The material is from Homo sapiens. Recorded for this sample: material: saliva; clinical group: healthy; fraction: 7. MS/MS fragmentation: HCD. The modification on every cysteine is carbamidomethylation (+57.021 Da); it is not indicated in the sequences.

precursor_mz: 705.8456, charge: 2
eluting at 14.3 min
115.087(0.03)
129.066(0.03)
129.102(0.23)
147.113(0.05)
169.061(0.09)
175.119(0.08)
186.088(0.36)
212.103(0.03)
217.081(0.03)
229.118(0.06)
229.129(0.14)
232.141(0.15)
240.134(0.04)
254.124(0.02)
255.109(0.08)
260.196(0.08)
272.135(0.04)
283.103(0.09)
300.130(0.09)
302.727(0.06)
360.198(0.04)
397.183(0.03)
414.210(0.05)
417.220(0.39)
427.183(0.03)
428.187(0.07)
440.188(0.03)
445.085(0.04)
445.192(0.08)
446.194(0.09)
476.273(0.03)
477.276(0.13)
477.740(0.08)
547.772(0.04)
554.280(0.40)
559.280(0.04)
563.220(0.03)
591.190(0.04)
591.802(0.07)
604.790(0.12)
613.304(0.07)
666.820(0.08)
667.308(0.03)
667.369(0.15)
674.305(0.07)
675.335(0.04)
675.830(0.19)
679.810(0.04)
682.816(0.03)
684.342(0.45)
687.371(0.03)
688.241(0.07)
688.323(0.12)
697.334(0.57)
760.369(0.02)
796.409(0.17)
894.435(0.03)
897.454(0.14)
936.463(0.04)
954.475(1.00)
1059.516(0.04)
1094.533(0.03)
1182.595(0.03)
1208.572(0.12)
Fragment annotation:
| m/z | ion |
|---|---|
| 954.475 | y9 |
| 697.334 | p-NH3++ |
| 554.280 | y5 |
| 417.220 | y4 |
| 186.088 | b2 |
| 796.409 | y7 |
| 667.369 | y6 |
| 232.141 | y2 |
| 897.454 | y8 |
| 604.790 | y11-NH3++ |
| 1208.572 | y11-NH3 |
| 300.130 | b3 |
| 283.103 | b3-NH3 |
| 169.061 | b2-NH3 |
| 175.119 | y1 |
| 477.740 | y9++ |
| 613.304 | y11++ |
| 936.463 | y9-H2O |
| 547.772 | y10-NH3++ |
| 272.135 | a3 |
| 360.198 | y3 |
| 440.188 | b4-NH3 |
| 1094.533 | y10-NH3 |
Plausible peptides: {"GQNR(+0.98)GTEIHGQGR": "99%"}
Modifications: citrullination on R4 | Theoretical neutral mass: 1409.6760 Da | Mass error: +0.5 ppm | Matched intensity: 60% | Backbone bonds with an ion: 11 of 12 | Source protein: Cornulin (CRNN, Q9UBG3) | Residues: 323-335 | Observed mass: 1409.677 Da | Order taken from the database: G1-Q2